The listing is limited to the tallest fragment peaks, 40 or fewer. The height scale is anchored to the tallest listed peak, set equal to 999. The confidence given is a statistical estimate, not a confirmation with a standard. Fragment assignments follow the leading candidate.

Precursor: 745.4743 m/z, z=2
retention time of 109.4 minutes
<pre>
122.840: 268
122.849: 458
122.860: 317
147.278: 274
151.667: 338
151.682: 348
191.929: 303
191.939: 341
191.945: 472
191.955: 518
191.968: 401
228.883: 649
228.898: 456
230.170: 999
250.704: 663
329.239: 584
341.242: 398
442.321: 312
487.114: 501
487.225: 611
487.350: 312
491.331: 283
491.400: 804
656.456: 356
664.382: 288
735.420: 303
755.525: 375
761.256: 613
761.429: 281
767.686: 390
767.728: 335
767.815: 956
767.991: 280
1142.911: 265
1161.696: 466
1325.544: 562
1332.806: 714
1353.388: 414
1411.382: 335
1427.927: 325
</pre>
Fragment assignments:
664.38: y4
735.42: y5 +A
1161.70: y9
329.24: b1 +[+229.1629]-V
442.32: b2 +L
656.46: b4 +TL
755.53: b5 +V
230.17: intact tag
Call: [+229.1629]-VLTLVASNSK[+229.1629]
Conf.: near certain, 99%
Modified residues: a TMT 6/10/11-plex tag on the N-terminus and a TMT 6/10/11-plex tag on K10; Explained intensity: 21%; Bonds covered: 5 of 9; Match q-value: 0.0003; Neutral mass: 1488.934 Da

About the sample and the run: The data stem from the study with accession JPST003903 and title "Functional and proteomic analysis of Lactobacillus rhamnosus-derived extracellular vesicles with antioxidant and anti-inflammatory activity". Material from Lacticaseibacillus rhamnosus was analysed. Conditions of this sample: strain: BS-Pro-8 (KCTC 15876BP); material: bacterial vesicles (extracellular vesicles and cell-derived vesicles, pooled); method: TMT 6-plex, nano-LC C18, Orbitrap Exploris 480; tmt channels: extracellular vesicles and cell-derived vesicles. Peptides were generated by digestion with trypsin. Precursor fragmentation: HCD.